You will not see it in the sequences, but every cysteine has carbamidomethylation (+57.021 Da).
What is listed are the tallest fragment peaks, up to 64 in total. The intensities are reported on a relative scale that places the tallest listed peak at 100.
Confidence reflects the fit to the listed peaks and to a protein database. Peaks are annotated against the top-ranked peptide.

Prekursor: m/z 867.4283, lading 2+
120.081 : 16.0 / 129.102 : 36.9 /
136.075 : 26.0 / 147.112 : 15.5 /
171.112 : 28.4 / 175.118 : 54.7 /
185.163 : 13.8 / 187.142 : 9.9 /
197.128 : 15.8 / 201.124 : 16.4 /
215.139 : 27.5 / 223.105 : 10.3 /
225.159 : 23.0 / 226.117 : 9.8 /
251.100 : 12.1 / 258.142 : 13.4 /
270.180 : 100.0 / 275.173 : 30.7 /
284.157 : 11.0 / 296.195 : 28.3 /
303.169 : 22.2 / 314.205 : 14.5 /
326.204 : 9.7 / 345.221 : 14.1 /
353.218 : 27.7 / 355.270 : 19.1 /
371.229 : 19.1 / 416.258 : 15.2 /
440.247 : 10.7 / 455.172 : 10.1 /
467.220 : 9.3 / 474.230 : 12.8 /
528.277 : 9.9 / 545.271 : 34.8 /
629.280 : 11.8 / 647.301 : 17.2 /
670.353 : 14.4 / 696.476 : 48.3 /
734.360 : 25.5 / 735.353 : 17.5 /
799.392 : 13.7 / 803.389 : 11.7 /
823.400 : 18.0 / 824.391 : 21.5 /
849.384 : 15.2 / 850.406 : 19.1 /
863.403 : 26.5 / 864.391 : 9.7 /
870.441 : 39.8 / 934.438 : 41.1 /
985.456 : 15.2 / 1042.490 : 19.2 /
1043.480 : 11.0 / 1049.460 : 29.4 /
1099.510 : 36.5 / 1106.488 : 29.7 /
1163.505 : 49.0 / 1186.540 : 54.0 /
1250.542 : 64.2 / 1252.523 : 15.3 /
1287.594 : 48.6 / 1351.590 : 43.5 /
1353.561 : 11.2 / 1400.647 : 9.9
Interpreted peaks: 270.180 b3 | 1250.542 y13 | 175.118 y1 | 1186.540 b13-H2O | 1163.505 y12 | 1287.594 y14-CH4SO | 1351.590 y14 | 934.438 y9 | 870.441 y9-CH4SO | 1099.510 y12-CH4SO | 1106.488 y11 | 1049.460 y10 | 171.112 b2 | 296.195 internal VLT-H2O | 863.403 y8 | 734.360 y7 | 1042.490 y11-CH4SO | 371.229 internal GVLT | 416.258 y4 | 314.205 internal VLT | 345.221 y3
Candidates, best first:
#1 IGVLTSGGDAQ[Deamidated]GM[Oxidation]NAAVR [0.70]
#2 IGVLTSGGDAQGM[Oxidation]N[Deamidated]AAVR [0.30]
These differ only in where the modification sits.
Precursor neutral mass: 1732.842 Da

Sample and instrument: The digest was prepared with trypsin. Spectra were acquired by HCD fragmentation; the instrument was Q Exactive Plus.